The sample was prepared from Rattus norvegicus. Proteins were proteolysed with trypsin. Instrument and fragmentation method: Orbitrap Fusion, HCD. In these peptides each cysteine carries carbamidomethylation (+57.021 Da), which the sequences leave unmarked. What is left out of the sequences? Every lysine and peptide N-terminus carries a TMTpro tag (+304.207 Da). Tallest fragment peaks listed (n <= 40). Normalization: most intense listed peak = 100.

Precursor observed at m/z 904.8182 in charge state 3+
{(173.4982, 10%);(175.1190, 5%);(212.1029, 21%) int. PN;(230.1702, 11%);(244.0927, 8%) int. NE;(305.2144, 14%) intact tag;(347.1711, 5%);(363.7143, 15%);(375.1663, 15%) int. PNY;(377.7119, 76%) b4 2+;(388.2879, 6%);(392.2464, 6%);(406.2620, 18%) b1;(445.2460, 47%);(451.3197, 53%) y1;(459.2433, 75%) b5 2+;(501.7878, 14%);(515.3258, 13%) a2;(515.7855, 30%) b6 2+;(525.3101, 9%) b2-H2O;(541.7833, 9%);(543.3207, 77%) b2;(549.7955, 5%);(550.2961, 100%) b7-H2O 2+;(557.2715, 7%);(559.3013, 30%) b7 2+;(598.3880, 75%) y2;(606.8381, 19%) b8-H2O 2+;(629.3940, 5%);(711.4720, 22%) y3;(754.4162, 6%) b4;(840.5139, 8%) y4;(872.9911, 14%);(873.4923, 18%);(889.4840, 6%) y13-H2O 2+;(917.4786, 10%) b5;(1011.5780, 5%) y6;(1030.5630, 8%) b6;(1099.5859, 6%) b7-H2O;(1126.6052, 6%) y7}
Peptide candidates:
* THPNYISIINEDGNEIFK	almost certain
Modifications: only the fixed ones
Intensity explained: 80%
Bonds covered: 12 of 17
Protein match: Glutamate carboxypeptidase 2 (Folh1, P70627)
Protein positions: 125-142
Species: Rattus norvegicus